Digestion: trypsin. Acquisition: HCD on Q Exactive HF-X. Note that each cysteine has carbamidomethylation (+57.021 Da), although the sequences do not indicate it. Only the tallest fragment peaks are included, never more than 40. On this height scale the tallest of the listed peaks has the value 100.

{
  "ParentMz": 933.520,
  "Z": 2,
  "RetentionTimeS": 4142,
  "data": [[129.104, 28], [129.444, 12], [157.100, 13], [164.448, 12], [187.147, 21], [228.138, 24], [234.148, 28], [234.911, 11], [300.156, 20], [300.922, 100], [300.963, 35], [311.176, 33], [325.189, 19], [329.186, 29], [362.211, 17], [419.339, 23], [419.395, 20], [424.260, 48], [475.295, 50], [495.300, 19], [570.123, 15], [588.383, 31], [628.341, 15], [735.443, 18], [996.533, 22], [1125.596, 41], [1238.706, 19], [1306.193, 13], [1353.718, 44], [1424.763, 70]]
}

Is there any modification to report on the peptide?
No modifications to list.

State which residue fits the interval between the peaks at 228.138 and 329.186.
Peak-to-peak difference 101.048; matches threonine (T), residue mass 101.048.

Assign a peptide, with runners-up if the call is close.
GVATLADIENFFILQSK
Probability correct: 99%
Alternatives: none

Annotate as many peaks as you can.
y12 (1424.763) | y4 (475.295) | b5-H2O (424.260) | y11 (1353.718) | y9 (1125.596) | b4-H2O (311.176) | y5 (588.383) | b4 (329.186) | a2 (129.104) | y2 (234.148) | b3 (228.138) | y10 (1238.706) | b6-H2O (495.300) | y6 (735.443) | y3 (362.211) | b7 (628.341) | b2 (157.100)

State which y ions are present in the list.
y2, y3, y4, y5, y6, y9, y10, y11 and y12.

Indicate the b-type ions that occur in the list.
b2, b3, b4 and b7.